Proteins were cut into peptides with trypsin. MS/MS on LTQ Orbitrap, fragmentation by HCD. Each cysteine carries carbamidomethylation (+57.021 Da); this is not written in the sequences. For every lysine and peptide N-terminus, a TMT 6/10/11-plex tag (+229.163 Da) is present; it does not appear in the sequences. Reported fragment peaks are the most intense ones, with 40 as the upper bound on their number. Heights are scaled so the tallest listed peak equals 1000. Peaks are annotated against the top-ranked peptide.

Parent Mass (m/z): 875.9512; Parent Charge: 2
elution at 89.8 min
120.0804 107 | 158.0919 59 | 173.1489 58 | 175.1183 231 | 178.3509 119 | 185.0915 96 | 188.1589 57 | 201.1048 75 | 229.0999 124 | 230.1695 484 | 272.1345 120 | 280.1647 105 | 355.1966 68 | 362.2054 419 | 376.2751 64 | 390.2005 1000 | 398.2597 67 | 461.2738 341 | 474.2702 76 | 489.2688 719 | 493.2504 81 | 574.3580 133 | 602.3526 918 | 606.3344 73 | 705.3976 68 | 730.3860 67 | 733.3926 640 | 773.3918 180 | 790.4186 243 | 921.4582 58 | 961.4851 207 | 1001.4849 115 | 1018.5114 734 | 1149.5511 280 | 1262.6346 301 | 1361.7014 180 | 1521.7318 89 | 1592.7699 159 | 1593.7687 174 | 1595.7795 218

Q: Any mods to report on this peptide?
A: No reportable modification.

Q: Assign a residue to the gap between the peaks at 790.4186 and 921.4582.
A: The gap is 131.0396, which matches methionine (M), residue mass 131.0405.

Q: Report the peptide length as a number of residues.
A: Number of residues: 13.

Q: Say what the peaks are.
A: 120.0804 -> imm F; 158.0919 -> y1-NH3+; 175.1183 -> y1+; 185.0915 -> int PS; 201.1048 -> int MP-CO; 229.0999 -> int MP; 230.1695 -> intact tag; 272.1345 -> y2-NH3+; 355.1966 -> int PSLG; 362.2054 -> a1+; 390.2005 -> b1+; 461.2738 -> a2+; 489.2688 -> b2+; 493.2504 -> y4+; 574.3580 -> a3+; 602.3526 -> b3+; 606.3344 -> y5+; 705.3976 -> a4+; 733.3926 -> b4+; 773.3918 -> y7-NH3+; 790.4186 -> y7+; 921.4582 -> y8+; 961.4851 -> b6+; 1001.4849 -> y9-NH3+; 1018.5114 -> y9+; 1149.5511 -> y10+; 1262.6346 -> y11+; 1361.7014 -> y12+

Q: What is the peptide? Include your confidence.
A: CVLMPMPSLGFNR, firm, 99%

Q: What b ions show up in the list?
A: b1, b2, b3, b4 and b6.